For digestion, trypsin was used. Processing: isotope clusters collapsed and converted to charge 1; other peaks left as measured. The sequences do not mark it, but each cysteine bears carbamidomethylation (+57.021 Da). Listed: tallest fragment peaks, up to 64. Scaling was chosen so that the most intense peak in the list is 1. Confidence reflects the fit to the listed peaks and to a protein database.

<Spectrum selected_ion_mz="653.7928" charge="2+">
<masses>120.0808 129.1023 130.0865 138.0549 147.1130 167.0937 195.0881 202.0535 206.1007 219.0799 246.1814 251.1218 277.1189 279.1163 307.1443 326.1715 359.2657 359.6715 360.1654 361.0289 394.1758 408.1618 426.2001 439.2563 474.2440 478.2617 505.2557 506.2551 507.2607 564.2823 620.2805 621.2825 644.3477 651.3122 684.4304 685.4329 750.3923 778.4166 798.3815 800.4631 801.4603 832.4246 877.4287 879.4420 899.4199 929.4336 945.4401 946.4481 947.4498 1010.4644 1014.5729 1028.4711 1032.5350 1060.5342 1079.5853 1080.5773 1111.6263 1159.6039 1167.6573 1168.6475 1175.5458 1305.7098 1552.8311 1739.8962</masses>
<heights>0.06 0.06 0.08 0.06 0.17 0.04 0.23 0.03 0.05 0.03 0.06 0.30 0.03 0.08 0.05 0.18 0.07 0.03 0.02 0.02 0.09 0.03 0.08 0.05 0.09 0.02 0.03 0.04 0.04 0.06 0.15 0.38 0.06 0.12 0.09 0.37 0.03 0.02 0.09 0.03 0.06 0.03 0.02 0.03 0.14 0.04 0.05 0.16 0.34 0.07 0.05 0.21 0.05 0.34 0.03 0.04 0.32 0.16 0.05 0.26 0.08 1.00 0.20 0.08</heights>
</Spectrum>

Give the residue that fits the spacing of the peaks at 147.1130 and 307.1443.
The distance between the peaks is 160.0313, which fits the residue mass of cysteine (C) with carbamidomethylation, 160.0306.

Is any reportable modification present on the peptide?
The answer is no.

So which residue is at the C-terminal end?
Lysine [K].

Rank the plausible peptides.
MFETFSGLSCK
Probability correct: 99%

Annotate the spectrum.
| m/z | ion |
|---|---|
| 147.1130 | y1 |
| 307.1443 | y2 |
| 394.1758 | y3 |
| 507.2607 | y4 |
| 564.2823 | y5 |
| 651.3122 | y6 |
| 798.3815 | y7 |
| 1028.4711 | y9 |
| 1175.5458 | y10 |
| 279.1163 | b2 |
| 408.1618 | b3 |
| 129.1023 | y1-H2O |
| 130.0865 | y1-NH3 |
| 1010.4644 | y9-H2O |
| 251.1218 | a2 |
| 120.0808 | imm(F) |

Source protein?
MMS19 nucleotide excision repair protein (LOC113505769, A0A7E5WW46, Trichoplusia ni), residues 805 to 815.